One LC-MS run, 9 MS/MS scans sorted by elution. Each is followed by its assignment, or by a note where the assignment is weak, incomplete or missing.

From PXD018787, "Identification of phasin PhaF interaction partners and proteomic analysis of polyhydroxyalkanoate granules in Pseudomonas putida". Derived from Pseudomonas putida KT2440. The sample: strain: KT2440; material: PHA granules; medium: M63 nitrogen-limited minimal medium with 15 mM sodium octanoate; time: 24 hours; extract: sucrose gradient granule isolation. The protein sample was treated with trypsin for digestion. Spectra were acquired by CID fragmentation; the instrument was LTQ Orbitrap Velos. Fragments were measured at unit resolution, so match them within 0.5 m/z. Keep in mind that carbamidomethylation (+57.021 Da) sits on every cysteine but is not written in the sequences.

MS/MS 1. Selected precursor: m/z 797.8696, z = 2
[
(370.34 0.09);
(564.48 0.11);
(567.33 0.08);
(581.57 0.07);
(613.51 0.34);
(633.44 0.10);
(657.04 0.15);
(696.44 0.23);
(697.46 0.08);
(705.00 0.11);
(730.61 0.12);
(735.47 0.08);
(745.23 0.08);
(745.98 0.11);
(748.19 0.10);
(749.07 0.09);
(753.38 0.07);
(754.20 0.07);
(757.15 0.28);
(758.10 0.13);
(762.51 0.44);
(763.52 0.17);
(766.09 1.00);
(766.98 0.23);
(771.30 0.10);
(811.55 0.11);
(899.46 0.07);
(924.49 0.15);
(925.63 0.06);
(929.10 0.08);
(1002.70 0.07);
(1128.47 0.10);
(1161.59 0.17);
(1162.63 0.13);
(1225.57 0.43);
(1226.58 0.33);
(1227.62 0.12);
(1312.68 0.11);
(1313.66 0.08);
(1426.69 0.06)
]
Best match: APNSPGM[+15.9949]LDESYGLK, secure, 99%
Formula: C68H107N17O25S; Monoisotopic mass: 1593.7345 Da; Neutral mass: 1593.725 Da
Interpreted peaks: b4 at 370.34 | y5 at 567.33 | y11++ at 613.51 | y12++ at 657.04 | y6 at 696.44 | y6 isotope at 697.46 | y13-H2O++ at 705.00 | y14-H2O++ at 753.38 | y14++ at 762.51 | y7 at 811.55 | b9 at 899.46 | y8 at 924.49 | y8 isotope at 925.63 | y10 at 1128.47 | y11 at 1225.57 | y11 isotope at 1226.58 | y12 at 1312.68 | y12 isotope at 1313.66 | y13 at 1426.69

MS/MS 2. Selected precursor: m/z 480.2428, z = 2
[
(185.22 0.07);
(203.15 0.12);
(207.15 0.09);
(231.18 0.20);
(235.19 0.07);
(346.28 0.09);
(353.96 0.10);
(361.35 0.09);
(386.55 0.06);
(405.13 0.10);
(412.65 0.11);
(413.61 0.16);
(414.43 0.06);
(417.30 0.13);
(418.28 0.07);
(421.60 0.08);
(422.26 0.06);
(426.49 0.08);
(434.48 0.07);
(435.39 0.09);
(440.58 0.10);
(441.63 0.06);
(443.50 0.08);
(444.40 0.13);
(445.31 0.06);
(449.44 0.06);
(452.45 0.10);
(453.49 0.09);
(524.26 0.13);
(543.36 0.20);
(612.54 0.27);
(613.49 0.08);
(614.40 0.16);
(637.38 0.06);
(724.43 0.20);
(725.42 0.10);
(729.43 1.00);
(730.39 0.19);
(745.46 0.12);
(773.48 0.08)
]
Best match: TEDAPWLK, probable, 90%
Formula: C44H66N10O14; Monoisotopic mass: 958.4760 Da; Neutral mass: 958.471 Da
Interpreted peaks: a2 at 203.15 | b2 at 231.18 | b3 at 346.28 | b4 at 417.30 | y4 at 543.36 | y5 at 614.40 | y6 at 729.43 | y6 isotope at 730.39

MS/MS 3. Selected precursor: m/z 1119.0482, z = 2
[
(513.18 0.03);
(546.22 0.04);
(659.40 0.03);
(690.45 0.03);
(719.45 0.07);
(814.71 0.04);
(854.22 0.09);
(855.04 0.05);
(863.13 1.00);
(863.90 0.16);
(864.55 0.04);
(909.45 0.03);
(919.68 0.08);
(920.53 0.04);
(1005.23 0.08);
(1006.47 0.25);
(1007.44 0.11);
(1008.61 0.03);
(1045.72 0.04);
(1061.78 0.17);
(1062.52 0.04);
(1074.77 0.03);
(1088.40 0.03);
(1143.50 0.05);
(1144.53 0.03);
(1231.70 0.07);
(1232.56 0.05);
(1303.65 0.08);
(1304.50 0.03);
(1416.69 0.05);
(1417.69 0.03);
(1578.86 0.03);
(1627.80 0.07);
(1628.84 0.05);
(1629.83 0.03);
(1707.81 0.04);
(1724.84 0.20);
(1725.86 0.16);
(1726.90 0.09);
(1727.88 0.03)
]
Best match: DLGNLPPNLCHPSYLAEQAK, secure, 99%
Formula: C98H153N27O31S; Monoisotopic mass: 2236.0947 Da; Neutral mass: 2236.082 Da
Interpreted peaks: b5 at 513.18 | y5 at 546.22 | y6 at 659.40 | b7-NH3 at 690.45 | y15++ at 863.13 | y8 at 909.45 | y16++ at 919.68 | y18++ at 1005.23 | y9 at 1006.47 | y9 isotope at 1007.44 | y19++ at 1061.78 | y10 at 1143.50 | y10 isotope at 1144.53 | b11 at 1231.70 | b11 isotope at 1232.56 | y11 at 1303.65 | y11 isotope at 1304.50 | y12 at 1416.69 | y12 isotope at 1417.69 | b14 at 1578.86 | y14 at 1627.80 | y14 isotope at 1628.84 | y15-NH3 at 1707.81 | y15 at 1724.84 | y15 isotope at 1725.86

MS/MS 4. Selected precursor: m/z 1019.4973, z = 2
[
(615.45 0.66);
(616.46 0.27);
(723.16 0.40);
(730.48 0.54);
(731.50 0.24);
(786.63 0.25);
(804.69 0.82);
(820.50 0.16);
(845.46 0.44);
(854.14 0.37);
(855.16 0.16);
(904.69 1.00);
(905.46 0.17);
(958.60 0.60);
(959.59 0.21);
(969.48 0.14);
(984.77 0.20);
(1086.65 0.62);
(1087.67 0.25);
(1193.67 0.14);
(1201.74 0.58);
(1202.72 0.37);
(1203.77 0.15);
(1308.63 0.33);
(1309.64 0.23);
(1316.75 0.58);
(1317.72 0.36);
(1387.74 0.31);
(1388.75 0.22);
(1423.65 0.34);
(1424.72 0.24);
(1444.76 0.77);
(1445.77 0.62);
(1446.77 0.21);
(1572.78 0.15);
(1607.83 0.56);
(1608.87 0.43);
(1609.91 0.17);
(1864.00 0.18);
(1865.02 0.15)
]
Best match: TETVYGADDKLDDVILDR, secure, 99%
Formula: C87H140N22O34; Monoisotopic mass: 2036.9902 Da; Neutral mass: 2036.980 Da
Interpreted peaks: y5 at 615.45 | y5 isotope at 616.46 | y13++ at 723.16 | y6 at 730.48 | y6 isotope at 731.50 | y14++ at 804.69 | y7 at 845.46 | y15++ at 854.14 | y16++ at 904.69 | y8 at 958.60 | y8 isotope at 959.59 | y9 at 1086.65 | y9 isotope at 1087.67 | b11 at 1193.67 | y10 at 1201.74 | y10 isotope at 1202.72 | b12 at 1308.63 | b12 isotope at 1309.64 | y11 at 1316.75 | y11 isotope at 1317.72 | y12 at 1387.74 | y12 isotope at 1388.75 | b13 at 1423.65 | b13 isotope at 1424.72 | y13 at 1444.76 | y13 isotope at 1445.77 | y14 at 1607.83 | y14 isotope at 1608.87 | b17 at 1864.00 | b17 isotope at 1865.02

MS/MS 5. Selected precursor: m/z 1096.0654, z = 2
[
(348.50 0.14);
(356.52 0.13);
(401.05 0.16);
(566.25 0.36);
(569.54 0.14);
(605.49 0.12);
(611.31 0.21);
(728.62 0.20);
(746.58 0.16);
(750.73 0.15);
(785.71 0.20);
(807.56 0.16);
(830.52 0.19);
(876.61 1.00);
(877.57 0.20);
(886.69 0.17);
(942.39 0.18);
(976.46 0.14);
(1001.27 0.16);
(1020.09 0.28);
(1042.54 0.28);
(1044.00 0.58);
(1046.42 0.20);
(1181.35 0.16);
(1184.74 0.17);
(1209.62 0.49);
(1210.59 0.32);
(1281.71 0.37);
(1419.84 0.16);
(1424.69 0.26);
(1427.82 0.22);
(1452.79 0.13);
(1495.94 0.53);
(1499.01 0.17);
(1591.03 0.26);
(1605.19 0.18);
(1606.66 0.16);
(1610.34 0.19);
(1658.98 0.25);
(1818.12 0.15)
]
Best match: QNLNLLATNYAVSAAEETLR, probable, 90%
Formula: C94H155N27O33; Monoisotopic mass: 2190.1281 Da; Neutral mass: 2190.116 Da
Interpreted peaks: b5-NH3 at 566.25 | y11++ at 605.49 | y8 at 876.61 | y8 isotope at 877.57 | y10 at 1046.42 | y11 at 1209.62 | y11 isotope at 1210.59 | y13 at 1424.69 | y14 at 1495.94

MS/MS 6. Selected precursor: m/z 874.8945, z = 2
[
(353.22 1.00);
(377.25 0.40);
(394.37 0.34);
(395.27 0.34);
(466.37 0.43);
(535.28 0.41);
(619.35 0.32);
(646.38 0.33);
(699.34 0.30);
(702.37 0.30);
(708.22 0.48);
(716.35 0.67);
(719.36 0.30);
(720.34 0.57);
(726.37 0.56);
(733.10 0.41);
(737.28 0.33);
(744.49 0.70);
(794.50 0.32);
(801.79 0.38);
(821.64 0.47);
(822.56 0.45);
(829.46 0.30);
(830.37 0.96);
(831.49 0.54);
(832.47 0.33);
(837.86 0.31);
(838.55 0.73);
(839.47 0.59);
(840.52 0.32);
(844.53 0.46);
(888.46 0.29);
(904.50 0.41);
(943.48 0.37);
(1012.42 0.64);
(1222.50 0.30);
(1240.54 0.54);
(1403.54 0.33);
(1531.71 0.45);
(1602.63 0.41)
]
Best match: FFNDGGVFDQIYQAQ, probable, 90%
Formula: C81H109N19O25; Monoisotopic mass: 1747.7842 Da; Neutral mass: 1747.774 Da
Interpreted peaks: b7 at 737.28 | y8 at 1012.42 | b11-H2O at 1222.50 | b11 at 1240.54 | b12 at 1403.54 | b13 at 1531.71 | b14 at 1602.63

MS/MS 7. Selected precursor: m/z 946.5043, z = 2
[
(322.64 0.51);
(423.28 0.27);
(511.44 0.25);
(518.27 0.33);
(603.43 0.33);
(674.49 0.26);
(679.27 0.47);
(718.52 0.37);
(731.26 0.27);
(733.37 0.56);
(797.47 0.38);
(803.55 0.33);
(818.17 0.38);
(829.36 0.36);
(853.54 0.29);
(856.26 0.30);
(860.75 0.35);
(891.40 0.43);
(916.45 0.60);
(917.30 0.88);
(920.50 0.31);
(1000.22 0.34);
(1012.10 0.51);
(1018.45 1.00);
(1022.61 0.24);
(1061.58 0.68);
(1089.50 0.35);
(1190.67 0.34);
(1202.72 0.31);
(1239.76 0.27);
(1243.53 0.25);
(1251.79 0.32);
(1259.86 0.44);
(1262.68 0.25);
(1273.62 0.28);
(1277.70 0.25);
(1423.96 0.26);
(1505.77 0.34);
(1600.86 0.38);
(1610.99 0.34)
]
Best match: FVSALIATADAVNTELTR, probable, 90%
Formula: C83H138N22O28; Monoisotopic mass: 1891.0051 Da; Neutral mass: 1890.994 Da
Interpreted peaks: y4 or b5 at 518.27 | a7 at 674.49 | y6 at 733.37 | b8 at 803.55 | y9 at 1018.45 | y10 at 1089.50 | y11 at 1190.67 | y12-H2O at 1243.53 | b13 at 1273.62

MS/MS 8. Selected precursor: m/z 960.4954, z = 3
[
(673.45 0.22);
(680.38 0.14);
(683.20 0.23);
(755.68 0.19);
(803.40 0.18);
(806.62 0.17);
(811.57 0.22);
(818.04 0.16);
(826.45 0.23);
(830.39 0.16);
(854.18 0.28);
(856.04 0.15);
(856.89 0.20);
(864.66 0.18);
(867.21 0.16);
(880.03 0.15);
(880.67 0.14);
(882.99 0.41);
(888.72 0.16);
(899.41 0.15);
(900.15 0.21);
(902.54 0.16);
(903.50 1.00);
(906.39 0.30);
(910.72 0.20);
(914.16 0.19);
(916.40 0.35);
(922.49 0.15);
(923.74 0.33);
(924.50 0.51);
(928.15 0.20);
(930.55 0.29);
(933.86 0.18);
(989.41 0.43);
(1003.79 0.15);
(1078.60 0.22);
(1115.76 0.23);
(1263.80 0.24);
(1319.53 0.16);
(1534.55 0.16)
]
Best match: SGSADDATFLLSNADSVIIVPGYGLAVAR, uncertain, 60%; else another sequence or form, uncertain, 40%
Neutral mass: 2878.464 Da
Interpreted peaks: y8 at 806.62 | b17++ at 826.45 | b18++ at 882.99 | y9 at 903.50 | b19-H2O++ at 930.55 | b20++ at 989.41 | b11 at 1078.60 | y11 at 1115.76

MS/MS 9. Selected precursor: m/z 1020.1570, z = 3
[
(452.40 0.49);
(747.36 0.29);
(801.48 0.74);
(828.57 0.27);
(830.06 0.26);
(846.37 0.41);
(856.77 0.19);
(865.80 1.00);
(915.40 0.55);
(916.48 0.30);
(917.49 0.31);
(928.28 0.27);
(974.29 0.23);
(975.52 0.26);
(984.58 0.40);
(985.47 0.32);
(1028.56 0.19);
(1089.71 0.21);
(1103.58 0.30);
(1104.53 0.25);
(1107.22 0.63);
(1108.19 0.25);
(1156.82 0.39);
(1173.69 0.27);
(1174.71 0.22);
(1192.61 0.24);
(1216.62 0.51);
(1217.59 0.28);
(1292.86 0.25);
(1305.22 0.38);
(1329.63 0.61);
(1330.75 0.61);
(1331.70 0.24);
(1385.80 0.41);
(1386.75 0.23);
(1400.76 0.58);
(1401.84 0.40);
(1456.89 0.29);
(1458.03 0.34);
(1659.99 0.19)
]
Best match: SGM[+15.9949]LAAEAVADALIAGSEGGDQLNSYVSAFK, probable, 90%
Formula: C131H208N34O48S; Monoisotopic mass: 3057.4601 Da; Neutral mass: 3057.449 Da
Interpreted peaks: y4 at 452.40 | b8 at 747.36 | y7 at 801.48 | b18-H2O++ or b9-H2O at 828.57 | y16++ at 830.06 | b9 at 846.37 | y17++ or b19++ at 865.80 | y8 at 915.40 | y8 isotope at 916.48 | b10 at 917.49 | y9 at 1028.56 | b12 at 1103.58 | b12 isotope at 1104.53 | y22++ at 1107.22 | y23++ or y10 at 1156.82 | b13 at 1216.62 | b13 isotope at 1217.59 | b14 at 1329.63 | b14 isotope at 1330.75 | y13 at 1385.80 | y13 isotope at 1386.75 | b15 at 1400.76 | b15 isotope at 1401.84 | b30++ at 1456.89 | y29++ at 1458.03